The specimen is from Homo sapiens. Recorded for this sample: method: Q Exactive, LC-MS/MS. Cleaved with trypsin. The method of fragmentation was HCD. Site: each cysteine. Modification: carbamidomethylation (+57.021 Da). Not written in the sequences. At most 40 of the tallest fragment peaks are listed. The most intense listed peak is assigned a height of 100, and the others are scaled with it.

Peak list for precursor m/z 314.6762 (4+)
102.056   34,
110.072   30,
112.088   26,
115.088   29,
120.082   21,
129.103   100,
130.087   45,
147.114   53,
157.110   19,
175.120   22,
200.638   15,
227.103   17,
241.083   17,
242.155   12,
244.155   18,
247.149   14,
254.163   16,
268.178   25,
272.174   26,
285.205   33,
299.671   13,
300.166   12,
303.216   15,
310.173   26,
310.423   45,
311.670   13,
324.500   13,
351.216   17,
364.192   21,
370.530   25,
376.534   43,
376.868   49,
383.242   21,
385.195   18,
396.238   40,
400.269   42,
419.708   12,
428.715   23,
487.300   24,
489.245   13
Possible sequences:
  RKPEEESPRK - 0.95
Modifications: none
Molecular formula: C52H90N18O18
Theoretical neutral mass: 1254.6680 Da
Backbone bonds with an ion: 5 of 9
Source protein: Nuclear autoantigenic sperm protein (NASP, P49321)
Species: Homo sapiens
Observed mass: 1254.676 Da
Identified fragments: 102.056 [imm. E], 112.088 [imm. R-NH3], 129.103 [y1-H2O], 130.087 [y1-NH3], 147.114 [y1], 200.638 [y3²⁺], 227.103 [int PE], 244.155 [y4²⁺], 247.149 [b4-H2O²⁺], 254.163 [int PR], 268.178 [b2-NH3], 285.205 [b2], 299.671 [y5-H2O²⁺], 300.166 [y5-NH3²⁺], 303.216 [y2], 310.173 [parent-H2O⁴⁺], 310.423 [parent-NH3⁴⁺], 311.670 [b5-H2O²⁺], 324.500 [y8³⁺], 364.192 [y6-H2O²⁺], 370.530 [b9³⁺], 383.242 [y3-NH3], 385.195 [b6²⁺], 400.269 [y3], 419.708 [b7-H2O²⁺], 428.715 [b7²⁺], 487.300 [y4]